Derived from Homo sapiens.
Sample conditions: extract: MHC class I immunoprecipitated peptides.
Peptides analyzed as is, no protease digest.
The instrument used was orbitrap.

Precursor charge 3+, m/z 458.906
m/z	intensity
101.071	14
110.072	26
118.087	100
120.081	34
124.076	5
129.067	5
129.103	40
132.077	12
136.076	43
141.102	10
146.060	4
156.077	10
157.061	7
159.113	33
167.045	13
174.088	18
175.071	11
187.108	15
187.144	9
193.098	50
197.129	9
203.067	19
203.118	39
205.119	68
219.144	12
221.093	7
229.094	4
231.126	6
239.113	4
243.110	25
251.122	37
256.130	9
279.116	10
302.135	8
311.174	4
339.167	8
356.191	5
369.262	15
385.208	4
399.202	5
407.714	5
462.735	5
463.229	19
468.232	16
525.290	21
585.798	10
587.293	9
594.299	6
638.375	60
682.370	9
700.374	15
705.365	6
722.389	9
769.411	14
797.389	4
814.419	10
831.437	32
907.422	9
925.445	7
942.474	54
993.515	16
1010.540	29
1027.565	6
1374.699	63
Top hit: GYKHTLNQIDSV (prob. 99%)
Explained intensity: 53%
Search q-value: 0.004
Organism: Bos taurus
Precursor neutral mass: 1373.696 Da
Labelled peaks:
101.071	14	imm. Q
110.072	26	imm. H
118.087	100	y1
120.081	34	unassigned
124.076	5	unassigned
129.067	5	unassigned
129.103	40	unassigned
132.077	12	unassigned
136.076	43	imm. Y
141.102	10	unassigned
146.060	4	unassigned
156.077	10	unassigned
157.061	7	unassigned
159.113	33	unassigned
167.045	13	unassigned
174.088	18	unassigned
175.071	11	int. DS-CO
187.108	15	y2-H2O
187.144	9	unassigned
193.098	50	a2
197.129	9	unassigned
203.067	19	int. DS
203.118	39	unassigned
205.119	68	y2
219.144	12	unassigned
221.093	7	b2
229.094	4	unassigned
231.126	6	unassigned
239.113	4	int. HT
243.110	25	int. NQ
251.122	37	unassigned
256.130	9	unassigned
279.116	10	unassigned
302.135	8	y3-H2O
311.174	4	unassigned
339.167	8	unassigned
356.191	5	int. LNQ
369.262	15	unassigned
385.208	4	unassigned
399.202	5	b7-NH3^2+
407.714	5	b7^2+
462.735	5	b8-H2O^2+
463.229	19	b8-NH3^2+
468.232	16	b4-H2O
525.290	21	unassigned
585.798	10	b10^2+
587.293	9	b5
594.299	6	unassigned
638.375	60	unassigned
682.370	9	b6-H2O
700.374	15	b6
705.365	6	unassigned
722.389	9	unassigned
769.411	14	unassigned
797.389	4	b7-NH3
814.419	10	b7
831.437	32	unassigned
907.422	9	unassigned
925.445	7	b8-NH3
942.474	54	b8
993.515	16	unassigned
1010.540	29	unassigned
1027.565	6	unassigned
1374.699	63	p